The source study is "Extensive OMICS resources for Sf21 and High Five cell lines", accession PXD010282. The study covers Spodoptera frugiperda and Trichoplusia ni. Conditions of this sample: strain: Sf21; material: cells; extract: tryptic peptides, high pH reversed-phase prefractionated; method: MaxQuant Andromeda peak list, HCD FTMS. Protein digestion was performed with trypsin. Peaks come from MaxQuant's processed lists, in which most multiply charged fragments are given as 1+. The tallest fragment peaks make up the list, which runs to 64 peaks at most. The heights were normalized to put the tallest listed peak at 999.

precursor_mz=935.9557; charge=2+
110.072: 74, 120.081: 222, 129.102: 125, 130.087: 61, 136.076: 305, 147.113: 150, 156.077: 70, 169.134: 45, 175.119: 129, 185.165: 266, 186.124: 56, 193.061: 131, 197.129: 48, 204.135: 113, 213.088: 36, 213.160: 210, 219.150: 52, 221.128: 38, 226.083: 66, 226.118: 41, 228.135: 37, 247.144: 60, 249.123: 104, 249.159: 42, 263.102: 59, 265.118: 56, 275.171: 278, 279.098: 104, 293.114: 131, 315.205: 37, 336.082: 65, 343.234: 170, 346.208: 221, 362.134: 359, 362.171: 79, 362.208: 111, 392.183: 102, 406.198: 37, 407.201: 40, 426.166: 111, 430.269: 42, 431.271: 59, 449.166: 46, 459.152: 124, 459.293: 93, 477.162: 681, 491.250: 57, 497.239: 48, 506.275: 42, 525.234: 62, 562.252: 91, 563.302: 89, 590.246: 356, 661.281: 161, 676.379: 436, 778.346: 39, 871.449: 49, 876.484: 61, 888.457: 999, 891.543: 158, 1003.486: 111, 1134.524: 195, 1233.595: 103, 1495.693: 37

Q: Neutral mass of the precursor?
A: First m/z − 1.00728, then × 2: 1869.897 Da.

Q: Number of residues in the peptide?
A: 16 residues long.

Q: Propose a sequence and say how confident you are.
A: {"VLYDFVMDPDIGPYAR": "99%"}

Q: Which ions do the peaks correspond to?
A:
120.081: imm F
136.076: imm Y
175.119: y1
185.165: a2
213.160: b2
362.171: int DFV
392.183: int LYD
426.166: int YDF
459.152: int MDPD
491.250: b4
506.275: y4
525.234: int YDFV
676.379: y6
888.457: y8
1003.486: y9
1134.524: y10
1233.595: y11
1495.693: y13

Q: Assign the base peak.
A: Assignment for m/z 888.457: y8, i.e. the last 8 residues (PDIGPYAR), charge 1+.

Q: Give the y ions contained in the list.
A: y1, y4, y6, y8, y9, y10, y11 and y13.